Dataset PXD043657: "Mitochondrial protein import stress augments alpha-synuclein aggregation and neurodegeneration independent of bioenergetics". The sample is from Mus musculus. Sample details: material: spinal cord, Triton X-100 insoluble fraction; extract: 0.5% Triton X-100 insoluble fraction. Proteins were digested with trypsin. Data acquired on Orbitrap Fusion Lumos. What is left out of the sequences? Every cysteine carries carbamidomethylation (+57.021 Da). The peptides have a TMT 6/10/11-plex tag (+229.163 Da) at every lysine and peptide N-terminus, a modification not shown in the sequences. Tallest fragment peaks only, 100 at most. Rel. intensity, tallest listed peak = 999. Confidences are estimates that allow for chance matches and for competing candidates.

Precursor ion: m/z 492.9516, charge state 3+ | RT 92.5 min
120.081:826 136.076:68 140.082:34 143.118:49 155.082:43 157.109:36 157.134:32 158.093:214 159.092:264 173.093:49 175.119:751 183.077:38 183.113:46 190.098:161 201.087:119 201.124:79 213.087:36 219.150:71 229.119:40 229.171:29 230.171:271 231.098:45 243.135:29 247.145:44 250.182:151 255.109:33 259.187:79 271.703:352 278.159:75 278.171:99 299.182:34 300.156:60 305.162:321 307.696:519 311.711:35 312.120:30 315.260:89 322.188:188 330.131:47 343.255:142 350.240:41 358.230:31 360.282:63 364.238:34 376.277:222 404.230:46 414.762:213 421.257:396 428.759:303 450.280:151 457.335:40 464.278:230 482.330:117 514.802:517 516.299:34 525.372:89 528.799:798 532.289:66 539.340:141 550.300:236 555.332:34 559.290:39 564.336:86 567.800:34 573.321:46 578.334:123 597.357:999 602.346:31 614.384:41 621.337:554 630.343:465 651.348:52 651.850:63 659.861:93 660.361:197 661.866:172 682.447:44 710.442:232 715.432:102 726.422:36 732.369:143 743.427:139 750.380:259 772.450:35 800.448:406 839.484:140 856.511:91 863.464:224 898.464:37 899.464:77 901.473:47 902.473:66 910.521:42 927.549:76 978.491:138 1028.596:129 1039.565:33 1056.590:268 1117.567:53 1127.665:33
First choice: IRDLEAEVFR
Conf.: near certain
Molecular formula: C63[13C]4H110N17[15N]O19; Bonds covered: 9 of 9; Source protein: Neurabin-1 (Ppp1r9a, H3BJD6); Residues whose order the peaks leave open: none
Identified fragments:
597.357: b(3)-NH3
120.081: immonium F
528.799: b(7)²⁺
175.119: y(1)
621.337: y(5)
307.696: b(3)²⁺
421.257: y(3)
305.162: y(2)-NH3
428.759: b(5)²⁺
230.171: whole tag
1056.590: b(7)
750.380: y(6)
550.300: y(4)
710.442: b(4)-NH3
464.278: b(6)²⁺
863.464: y(7)
158.093: y(1)-NH3
322.188: y(2)
250.182: b(2)²⁺
732.369: y(6)-H2O
343.255: b(1)
839.484: b(5)-NH3
978.491: y(8)
1028.596: a(7)
578.334: b(8)²⁺
201.087: EA internal
482.330: b(2)-NH3
856.511: b(5)
315.260: a(1)
201.124: DL-CO internal
927.549: b(6)
219.150: VF-CO internal
532.289: y(4)-H2O
300.156: AEV internal
1117.567: y(9)-NH3
173.093: EA-CO internal
330.131: EAE internal
404.230: y(3)-NH3
247.145: VF internal
910.521: b(6)-NH3
614.384: b(3)
229.119: DL internal
559.290: y(9)-NH3²⁺
183.077: EA-H2O internal
157.109: y(1)-H2O
299.182: b(3)-NH3²⁺
364.238: b(4)²⁺
567.800: y(9)²⁺
1039.565: b(7)-NH3
312.120: EAE-H2O internal
243.135: LE internal